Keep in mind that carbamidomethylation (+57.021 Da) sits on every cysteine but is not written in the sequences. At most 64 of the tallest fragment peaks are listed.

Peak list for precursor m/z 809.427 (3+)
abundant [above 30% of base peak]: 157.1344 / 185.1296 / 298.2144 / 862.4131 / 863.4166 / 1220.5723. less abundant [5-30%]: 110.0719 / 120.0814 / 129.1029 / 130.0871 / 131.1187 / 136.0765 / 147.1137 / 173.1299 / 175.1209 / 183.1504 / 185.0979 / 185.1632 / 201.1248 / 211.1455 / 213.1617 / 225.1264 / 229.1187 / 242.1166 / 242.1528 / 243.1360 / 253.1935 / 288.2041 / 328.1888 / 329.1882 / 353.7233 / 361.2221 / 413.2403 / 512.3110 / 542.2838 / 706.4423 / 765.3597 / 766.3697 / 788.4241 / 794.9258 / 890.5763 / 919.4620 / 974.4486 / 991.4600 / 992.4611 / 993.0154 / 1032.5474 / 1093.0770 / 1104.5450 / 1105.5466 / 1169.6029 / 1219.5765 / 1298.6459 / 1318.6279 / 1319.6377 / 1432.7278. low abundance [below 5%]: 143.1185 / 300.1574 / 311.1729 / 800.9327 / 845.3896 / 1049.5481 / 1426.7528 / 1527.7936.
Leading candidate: LQSLTENLTKEHLMLEEELR
Probability: 0.99
Mods: none
Molecular formula: C104H176N28O36S
Bonds covered: 12 of 19
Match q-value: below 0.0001
Source protein: Desmoplakin (DSP, P15924)
Protein positions: 1706-1725
Protein's organism: Homo sapiens
Annotated peaks: y1+ = 175.1209, y18++ = 1093.0770, b3+ = 329.1882, y7+ = 919.4620, b2+ = 242.1528, imm H = 110.0719, y9+ = 1169.6029, y16++ = 993.0154, y10+ = 1298.6459, y8+ = 1032.5474, y2+ = 288.2041, b2-NH3+ = 225.1264, y6+ = 788.4241, y12+ = 1527.7936, b3-H2O+ = 311.1729, y17++ = 1049.5481, y11+ = 1426.7528

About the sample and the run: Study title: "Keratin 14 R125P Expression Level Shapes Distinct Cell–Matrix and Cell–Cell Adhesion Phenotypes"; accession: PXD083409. Species sampled: Homo sapiens. Sample conditions: material: integrin adhesion complexes from keratinocytes; time: 72 h culture; extract: DTBP-crosslinked integrin adhesion complex isolation, in-gel trypsin digestion. Protein cleavage by trypsin. Instrument for these spectra: Q Exactive HF.